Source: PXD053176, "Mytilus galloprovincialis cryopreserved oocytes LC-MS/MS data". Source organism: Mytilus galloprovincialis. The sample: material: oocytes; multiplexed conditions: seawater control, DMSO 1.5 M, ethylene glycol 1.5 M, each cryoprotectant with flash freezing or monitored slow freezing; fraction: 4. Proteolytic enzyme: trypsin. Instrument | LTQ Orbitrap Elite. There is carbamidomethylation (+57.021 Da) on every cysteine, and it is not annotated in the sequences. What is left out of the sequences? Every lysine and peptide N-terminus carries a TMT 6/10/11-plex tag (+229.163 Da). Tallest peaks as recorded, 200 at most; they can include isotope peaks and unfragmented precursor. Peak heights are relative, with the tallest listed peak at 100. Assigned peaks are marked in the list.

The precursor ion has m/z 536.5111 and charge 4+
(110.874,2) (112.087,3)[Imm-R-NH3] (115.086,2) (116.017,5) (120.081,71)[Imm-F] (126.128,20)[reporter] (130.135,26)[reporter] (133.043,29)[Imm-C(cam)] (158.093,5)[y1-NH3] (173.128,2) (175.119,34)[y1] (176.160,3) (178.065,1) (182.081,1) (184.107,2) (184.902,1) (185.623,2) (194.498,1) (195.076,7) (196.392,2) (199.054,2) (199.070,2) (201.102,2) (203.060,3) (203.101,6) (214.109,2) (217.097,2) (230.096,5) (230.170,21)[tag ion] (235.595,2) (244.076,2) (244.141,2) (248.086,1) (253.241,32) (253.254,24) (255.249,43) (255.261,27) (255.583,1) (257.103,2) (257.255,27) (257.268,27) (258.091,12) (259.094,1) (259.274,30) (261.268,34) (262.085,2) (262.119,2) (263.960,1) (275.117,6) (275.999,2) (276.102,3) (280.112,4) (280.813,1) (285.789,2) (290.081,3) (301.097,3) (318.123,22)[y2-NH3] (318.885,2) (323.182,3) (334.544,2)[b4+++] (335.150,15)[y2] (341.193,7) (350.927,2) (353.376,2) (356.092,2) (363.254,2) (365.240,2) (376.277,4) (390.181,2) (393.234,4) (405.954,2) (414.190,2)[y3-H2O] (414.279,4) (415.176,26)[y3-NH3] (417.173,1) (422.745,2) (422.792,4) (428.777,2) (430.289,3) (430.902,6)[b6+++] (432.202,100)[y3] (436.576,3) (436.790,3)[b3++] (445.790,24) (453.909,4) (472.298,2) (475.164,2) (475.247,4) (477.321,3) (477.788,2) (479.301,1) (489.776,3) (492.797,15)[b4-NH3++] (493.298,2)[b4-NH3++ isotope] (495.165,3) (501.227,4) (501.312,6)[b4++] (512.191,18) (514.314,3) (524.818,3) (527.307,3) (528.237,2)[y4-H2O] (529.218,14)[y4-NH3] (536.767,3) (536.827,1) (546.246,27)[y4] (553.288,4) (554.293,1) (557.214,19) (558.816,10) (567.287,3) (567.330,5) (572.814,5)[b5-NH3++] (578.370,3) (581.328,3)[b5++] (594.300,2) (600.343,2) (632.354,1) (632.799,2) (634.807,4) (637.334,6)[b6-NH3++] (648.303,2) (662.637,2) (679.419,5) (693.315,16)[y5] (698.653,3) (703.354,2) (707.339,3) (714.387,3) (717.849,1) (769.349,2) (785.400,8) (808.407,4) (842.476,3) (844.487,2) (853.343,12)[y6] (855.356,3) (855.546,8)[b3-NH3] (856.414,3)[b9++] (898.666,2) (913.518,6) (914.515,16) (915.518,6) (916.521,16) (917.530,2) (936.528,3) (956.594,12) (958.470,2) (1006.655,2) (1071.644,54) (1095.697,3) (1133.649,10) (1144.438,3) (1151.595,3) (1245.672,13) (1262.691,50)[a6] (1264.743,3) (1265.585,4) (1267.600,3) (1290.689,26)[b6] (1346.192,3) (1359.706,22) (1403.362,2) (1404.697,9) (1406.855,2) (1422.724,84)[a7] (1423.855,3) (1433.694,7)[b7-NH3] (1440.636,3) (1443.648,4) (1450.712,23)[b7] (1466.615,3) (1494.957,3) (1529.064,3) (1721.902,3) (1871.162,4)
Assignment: RKEECECFNPCR
Probability: 99%
Molecular formula: C82[13C]8H145N25[15N]2O27S3
Source protein: Uncharacterized protein (MGAL_10B019218, A0A8B6FS62)
Protein's organism: Mytilus galloprovincialis